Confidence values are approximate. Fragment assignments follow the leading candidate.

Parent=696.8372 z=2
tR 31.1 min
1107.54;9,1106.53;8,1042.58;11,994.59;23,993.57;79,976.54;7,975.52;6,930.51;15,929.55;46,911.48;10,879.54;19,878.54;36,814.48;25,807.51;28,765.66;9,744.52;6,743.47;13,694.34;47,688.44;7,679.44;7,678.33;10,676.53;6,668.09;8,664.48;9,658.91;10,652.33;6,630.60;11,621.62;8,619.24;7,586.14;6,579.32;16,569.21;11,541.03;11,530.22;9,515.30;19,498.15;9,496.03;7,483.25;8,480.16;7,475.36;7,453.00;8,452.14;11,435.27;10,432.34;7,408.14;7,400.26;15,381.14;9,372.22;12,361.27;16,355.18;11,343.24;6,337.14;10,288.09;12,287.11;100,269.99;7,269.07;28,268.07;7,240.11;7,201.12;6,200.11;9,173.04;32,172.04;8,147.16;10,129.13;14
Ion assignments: 287.11 [b3]; 993.57 [y9]; 694.34 [y6]; 878.54 [y8]; 173.04 [b2]; 269.07 [b3-H2O]; 807.51 [y7]; 814.48 [b8]; 994.59 [y9 isotope]; 515.30 [b5]; 879.54 [y8 isotope]; 361.27 [y3]; 579.32 [y5]; 400.26 [b4]; 129.13 [y1-H2O]; 372.22 [a4]; 569.21 [b6-NH3]; 147.16 [y1]; 1106.53 [y10]; 976.54 [y9-NH3]; 432.34 [y4]; 975.52 [y9-H2O]; 343.24 [y3-H2O]; 676.53 [y6-H2O]
Matches:
1. DGNIDAIDM(ox)ATLK (99%)
PTMs: oxidation on M9; Explained intensity: 60%; Cleavages seen: 10 of 12; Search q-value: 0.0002; Protein: Endoglucanase G (celCCG, P37700); Species: Ruminiclostridium cellulolyticum

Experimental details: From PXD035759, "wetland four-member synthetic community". Digested with trypsin. Tandem mass spectra were obtained on LTQ Orbitrap Elite by means of HCD fragmentation. MS2 resolution: low (0.5 m/z tolerance).